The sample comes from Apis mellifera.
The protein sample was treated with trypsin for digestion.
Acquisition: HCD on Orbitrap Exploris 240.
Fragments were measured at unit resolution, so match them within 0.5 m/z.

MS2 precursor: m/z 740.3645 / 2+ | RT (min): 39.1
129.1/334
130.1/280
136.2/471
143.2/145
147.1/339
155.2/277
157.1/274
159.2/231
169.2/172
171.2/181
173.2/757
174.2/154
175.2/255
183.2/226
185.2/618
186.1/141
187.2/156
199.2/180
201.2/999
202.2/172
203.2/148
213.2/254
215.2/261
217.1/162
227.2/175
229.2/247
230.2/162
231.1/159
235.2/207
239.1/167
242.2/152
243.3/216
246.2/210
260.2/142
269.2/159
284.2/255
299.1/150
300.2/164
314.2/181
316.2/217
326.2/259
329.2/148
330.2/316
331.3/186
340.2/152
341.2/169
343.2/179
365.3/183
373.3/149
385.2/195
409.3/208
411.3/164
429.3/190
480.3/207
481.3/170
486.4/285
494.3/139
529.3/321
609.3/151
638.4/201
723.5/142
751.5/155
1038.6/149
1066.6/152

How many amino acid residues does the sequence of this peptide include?
It has 13 residues.

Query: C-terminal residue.
That is lysine (K).

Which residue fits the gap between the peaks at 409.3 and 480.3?
That is a gap of 71.0, so it matches alanine (A) (residue mass 71.0).

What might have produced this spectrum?
AEELDAELEAYVK
Match confidence: very high, 99%

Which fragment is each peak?
| m/z | ion |
|---|---|
| 129.1 | y1-18 |
| 136.2 | immonium Y |
| 147.1 | y1 |
| 173.2 | a2 |
| 183.2 | b2-18 |
| 201.2 | b2 |
| 229.2 | y2-17 |
| 246.2 | y2 |
| 330.2 | b3 |
| 409.3 | y3 |
| 480.3 | y4 |
| 609.3 | y5 |

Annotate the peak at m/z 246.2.
m/z 246.2 is labelled y2, which refers to the last 2 residues (VK), charge 1+.

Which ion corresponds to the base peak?
Identity of m/z 201.2: b2 - the first 2 residues (AE), charge 1+.